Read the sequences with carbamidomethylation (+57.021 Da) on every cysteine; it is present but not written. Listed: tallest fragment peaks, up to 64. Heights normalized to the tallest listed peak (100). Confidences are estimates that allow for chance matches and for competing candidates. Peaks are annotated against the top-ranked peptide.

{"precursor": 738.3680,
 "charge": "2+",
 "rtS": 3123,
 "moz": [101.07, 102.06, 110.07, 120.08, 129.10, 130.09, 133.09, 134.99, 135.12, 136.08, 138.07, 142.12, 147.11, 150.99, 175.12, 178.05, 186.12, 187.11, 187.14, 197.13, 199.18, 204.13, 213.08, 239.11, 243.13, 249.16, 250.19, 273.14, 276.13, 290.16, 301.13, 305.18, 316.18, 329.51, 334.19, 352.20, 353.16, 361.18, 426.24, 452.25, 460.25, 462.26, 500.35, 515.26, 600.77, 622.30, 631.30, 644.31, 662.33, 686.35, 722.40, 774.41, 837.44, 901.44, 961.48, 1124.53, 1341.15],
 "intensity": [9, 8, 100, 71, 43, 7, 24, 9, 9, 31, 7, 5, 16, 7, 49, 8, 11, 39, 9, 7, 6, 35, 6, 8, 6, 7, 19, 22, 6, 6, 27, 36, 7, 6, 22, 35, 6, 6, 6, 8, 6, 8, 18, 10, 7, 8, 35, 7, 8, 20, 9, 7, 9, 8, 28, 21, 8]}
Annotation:
  147.11 y1
  204.13 y2
  305.18 y3
  452.25 y4
  686.35 y6
  961.48 y8
  1124.53 y9
  631.30 y10 2+
  352.20 b3
  515.26 b4
  662.33 b5
  129.10 y1-H2O
  130.09 y1-NH3
  186.12 y2-H2O
  187.11 y2-NH3
  622.30 y10-H2O 2+
  197.13 b2-H2O
  334.19 b3-H2O
  644.31 b5-H2O
  187.14 a2
  239.11 internal TH
  273.14 internal HY-CO
  276.13 internal FQ
  301.13 internal HY
  101.07 imm Q
  110.07 imm H
  120.08 imm F
  136.08 imm Y
Interpretation: LTHYFQSFFTGK - very strong
Modifications: none
Formula: C72H98N16O18
Mass error: -2.1 ppm
Backbone bonds with an ion: 9 of 11
Source protein: Kinesin-like protein KIF20B (Kif20b, Q80WE4)
Protein positions: 434-445
Protein's organism: Mus musculus

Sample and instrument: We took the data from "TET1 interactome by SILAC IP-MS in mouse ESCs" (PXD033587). The sample was taken from Mus musculus. Sample details: material: embryonic stem cells; silac mix: Tet1 FLAG IP (light) vs empty vector IP (heavy). Protein digestion was performed with trypsin. Acquisition details: instrument LTQ Orbitrap Velos, fragmentation HCD.